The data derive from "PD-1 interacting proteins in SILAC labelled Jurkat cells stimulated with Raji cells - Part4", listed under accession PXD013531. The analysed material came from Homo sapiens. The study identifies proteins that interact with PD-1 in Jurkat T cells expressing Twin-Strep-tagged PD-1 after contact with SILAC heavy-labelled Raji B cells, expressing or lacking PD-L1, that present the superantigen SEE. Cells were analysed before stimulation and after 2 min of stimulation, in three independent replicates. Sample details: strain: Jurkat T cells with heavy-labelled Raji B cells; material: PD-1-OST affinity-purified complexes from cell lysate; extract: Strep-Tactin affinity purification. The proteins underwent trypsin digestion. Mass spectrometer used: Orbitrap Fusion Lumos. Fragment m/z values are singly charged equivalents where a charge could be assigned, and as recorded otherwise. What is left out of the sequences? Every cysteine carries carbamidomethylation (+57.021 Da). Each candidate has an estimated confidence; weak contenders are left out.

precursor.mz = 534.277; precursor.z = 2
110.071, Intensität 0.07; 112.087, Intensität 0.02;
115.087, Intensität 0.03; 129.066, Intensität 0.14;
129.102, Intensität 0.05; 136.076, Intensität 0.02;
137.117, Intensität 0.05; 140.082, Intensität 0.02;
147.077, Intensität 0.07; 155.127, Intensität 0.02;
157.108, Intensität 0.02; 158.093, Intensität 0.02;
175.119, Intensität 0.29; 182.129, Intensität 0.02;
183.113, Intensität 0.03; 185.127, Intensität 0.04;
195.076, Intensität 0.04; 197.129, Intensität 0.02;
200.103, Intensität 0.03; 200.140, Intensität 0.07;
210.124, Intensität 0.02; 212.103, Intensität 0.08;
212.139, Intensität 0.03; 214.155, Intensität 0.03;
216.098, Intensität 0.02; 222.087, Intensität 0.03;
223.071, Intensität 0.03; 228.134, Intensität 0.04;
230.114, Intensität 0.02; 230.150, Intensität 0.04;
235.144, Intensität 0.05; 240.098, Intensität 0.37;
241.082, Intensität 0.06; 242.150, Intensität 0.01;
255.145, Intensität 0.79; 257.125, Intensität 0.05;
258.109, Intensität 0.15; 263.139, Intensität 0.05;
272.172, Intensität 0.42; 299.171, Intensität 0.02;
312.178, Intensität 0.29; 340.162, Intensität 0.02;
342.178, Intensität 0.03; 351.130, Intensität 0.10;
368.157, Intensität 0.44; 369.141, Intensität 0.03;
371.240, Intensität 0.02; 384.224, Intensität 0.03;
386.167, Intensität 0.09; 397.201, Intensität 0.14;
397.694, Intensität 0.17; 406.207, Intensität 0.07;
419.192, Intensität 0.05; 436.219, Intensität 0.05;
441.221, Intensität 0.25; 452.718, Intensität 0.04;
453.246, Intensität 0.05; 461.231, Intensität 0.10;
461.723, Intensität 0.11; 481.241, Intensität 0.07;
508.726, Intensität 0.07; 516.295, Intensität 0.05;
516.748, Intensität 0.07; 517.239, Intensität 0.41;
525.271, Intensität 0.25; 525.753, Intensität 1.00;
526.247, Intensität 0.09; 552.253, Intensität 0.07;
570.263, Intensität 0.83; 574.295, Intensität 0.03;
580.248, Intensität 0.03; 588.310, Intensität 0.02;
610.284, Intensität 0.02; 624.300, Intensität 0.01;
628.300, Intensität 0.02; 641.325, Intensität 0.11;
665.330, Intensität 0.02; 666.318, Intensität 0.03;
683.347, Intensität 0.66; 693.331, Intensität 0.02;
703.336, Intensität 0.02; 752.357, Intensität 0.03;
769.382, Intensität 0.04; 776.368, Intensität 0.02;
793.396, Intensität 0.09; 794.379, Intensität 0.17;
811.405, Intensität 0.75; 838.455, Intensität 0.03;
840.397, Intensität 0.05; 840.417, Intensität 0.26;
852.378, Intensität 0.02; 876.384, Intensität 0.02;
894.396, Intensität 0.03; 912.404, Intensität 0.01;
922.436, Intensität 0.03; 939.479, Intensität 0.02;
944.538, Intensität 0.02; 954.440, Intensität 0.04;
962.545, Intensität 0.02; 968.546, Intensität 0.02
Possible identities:
#1 QVAQQEAQR[+10.0083] - moderate, 75%
Fragment annotation: y1 = 185.127, y3 = 384.224, y5 = 641.325, y6 = 769.382, y7 = 840.417, b2 = 228.134, b3 = 299.171, y5-NH3 = 624.300, y6-NH3 = 752.357, b2-H2O = 210.124, b6-H2O = 666.318, a2 = 200.140, prec-H2O 2+ = 525.271